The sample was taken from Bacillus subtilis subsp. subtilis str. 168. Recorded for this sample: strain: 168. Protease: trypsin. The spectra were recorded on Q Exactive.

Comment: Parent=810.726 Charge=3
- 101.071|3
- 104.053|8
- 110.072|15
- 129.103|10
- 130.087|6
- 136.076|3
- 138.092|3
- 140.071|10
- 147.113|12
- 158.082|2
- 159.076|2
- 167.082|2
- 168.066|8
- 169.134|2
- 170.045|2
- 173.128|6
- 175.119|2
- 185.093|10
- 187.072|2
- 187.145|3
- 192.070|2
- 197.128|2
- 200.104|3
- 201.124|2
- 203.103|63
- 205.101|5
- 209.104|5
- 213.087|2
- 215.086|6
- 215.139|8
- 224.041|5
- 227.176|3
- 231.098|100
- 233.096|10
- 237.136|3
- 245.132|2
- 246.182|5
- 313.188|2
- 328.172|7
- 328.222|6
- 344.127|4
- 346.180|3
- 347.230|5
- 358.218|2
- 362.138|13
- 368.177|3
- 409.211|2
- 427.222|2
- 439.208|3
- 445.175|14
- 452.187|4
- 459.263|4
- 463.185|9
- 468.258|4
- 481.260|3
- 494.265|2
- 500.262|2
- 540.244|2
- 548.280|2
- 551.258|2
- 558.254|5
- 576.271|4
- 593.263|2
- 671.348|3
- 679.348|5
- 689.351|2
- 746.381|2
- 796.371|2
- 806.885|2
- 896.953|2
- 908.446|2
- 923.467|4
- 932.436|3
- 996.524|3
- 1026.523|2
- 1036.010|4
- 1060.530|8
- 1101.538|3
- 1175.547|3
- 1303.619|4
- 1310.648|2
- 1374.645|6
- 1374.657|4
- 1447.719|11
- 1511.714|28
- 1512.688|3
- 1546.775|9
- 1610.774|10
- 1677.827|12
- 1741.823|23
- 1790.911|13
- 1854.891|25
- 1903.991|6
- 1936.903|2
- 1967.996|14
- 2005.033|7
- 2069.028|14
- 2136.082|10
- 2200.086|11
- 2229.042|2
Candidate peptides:
1. TEMTLLMVHAQDHLMNAM[+15.9949]TVK - firm
PTMs: oxidation on M18
Intensity explained: 85%
Bond coverage: 17 of 20
Taxon: Bacillus subtilis
Peak identities:
ion	m/z
immonium Q	101.071
immonium M	104.053
immonium H	110.072
y(1)-H2O	129.103
y(1)-NH3	130.087
y(1)	147.113
TV-CO internal	173.128
TL-CO internal	187.145
TL-H2O internal	197.128
AQ internal	200.104
TV internal	201.124
a(2)	203.103
MT-CO internal	205.101
HA internal	209.104
b(2)-H2O	213.087
MT-H2O internal	215.086
TL internal	215.139
LL internal	227.176
b(2)	231.098
MT internal	233.096
VH internal	237.136
LM internal	245.132
y(2)	246.182
MTL-H2O internal	328.172
TLL internal	328.222
b(3)-H2O	344.127
MTL internal	346.180
y(3)	347.230
LLM internal	358.218
b(3)	362.138
MVH internal	368.177
b(4)-H2O	445.175
HAQD internal	452.187
MTLL internal	459.263
b(4)	463.185
LMVH internal	481.260
y(4)	494.265
y(5)-NH3	548.280
b(5)-H2O	558.254
b(5)	576.271
b(6)-H2O	671.348
y(6)	679.348
b(6)	689.351
y(8)	923.467
y(9)-CH4SO	996.524
y(18)-NH3(2+)	1026.523
y(9)	1060.530
y(10)	1175.547
y(11)	1303.619
y(12)-CH4SO	1310.648
y(12)	1374.645
y(13)-CH4SO	1447.719
y(13)	1511.714
y(14)-CH4SO	1546.775
y(14)	1610.774
y(15)-CH4SO	1677.827
y(15)	1741.823
y(16)-CH4SO	1790.911
y(16)	1854.891
y(17)-CH4SO	1903.991
b(17)	1936.903
y(17)	1967.996
y(18)-CH4SO	2005.033
y(18)	2069.028
y(19)-CH4SO	2136.082
y(19)	2200.086